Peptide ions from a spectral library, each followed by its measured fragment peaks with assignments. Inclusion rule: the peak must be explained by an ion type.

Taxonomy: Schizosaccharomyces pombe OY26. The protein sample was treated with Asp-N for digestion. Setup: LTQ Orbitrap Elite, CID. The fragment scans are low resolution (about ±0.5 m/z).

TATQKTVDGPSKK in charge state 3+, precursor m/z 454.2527
173.01 | 0.060 <b2>
258.63 | 0.151 <y5²⁺>
362.20 | 0.030 <y3>
390.94 | 0.162 <y11-H2O³⁺>
397.31 | 0.115 <y11³⁺>
414.39 | 0.104 <b8-H2O²⁺>
416.25 | 0.026 <y8²⁺>
459.22 | 0.036 <y4>
516.31 | 0.103 <y5>
517.44 | 0.021 <y5 13C>
585.80 | 0.111 <y11-H2O²⁺>
595.12 | 1.000 <y11²⁺>
631.31 | 0.136 <y6 or b6>
845.45 | 0.041 <b8>
Estimated confidence: confident